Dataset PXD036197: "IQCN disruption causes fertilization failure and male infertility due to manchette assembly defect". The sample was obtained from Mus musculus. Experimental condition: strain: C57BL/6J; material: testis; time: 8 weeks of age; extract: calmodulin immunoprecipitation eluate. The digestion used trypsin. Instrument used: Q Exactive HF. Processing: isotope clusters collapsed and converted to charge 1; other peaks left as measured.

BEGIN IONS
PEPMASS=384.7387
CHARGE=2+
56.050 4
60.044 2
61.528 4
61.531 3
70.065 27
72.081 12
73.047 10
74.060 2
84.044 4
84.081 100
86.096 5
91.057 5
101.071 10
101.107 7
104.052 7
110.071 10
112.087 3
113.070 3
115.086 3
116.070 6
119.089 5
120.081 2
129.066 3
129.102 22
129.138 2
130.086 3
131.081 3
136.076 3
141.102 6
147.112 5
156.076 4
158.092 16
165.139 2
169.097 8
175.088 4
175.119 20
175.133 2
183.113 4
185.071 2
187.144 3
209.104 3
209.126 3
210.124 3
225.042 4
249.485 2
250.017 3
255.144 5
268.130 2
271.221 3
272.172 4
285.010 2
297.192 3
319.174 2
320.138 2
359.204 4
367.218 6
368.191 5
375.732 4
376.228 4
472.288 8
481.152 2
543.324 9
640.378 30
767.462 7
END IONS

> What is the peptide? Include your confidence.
{"KPALSPR": "99%"}

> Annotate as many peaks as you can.
60.04: imm(S)
70.07: imm(P)
84.08: imm(K-NH3)
86.10: imm(L/I)
101.11: a1
112.09: imm(R-NH3)
158.09: y1-NH3
175.12: y1
209.13: b2-NH3
255.14: y2-NH3
272.17: y2
297.19: b3
359.20: y3
375.73: p-H2O++
376.23: p-NH3++
472.29: y4
543.32: y5
640.38: y6